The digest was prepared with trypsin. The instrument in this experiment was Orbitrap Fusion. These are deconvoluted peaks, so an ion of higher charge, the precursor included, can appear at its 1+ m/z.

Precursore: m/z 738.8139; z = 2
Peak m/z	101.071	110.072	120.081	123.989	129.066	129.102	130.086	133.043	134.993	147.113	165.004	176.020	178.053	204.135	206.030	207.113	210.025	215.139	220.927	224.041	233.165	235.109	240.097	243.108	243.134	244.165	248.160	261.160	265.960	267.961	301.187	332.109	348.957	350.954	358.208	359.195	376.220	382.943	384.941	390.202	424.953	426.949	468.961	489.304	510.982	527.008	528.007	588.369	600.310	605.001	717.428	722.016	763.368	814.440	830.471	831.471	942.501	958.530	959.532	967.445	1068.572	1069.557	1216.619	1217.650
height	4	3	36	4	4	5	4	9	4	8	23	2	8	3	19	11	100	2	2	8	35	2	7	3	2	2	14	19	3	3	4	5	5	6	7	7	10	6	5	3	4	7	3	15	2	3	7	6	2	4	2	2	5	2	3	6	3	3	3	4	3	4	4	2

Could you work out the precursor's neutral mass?
The neutral mass is 1475.613 Da, from (m/z − 1.00728) × 2.

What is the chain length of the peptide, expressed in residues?
12 residues in total.

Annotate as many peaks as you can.
147.113 y1, 244.165 y2, 358.208 y3, 600.310 y5, 763.368 y6, 235.109 b2, 129.102 y1-H2O, 130.086 y1-NH3, 207.113 a2, 101.071 immonium Q, 120.081 immonium F, 133.043 immonium C(cam)

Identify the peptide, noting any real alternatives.
SFC(cam)DGFYQNNPK
Conf.: 99%

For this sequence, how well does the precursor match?
Referenced to the computed m/z of 738.8143, the error is -0.5 ppm.

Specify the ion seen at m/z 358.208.
The annotation at m/z 358.208 is y3, which stands for the last 3 residues (NPK), charge 1+.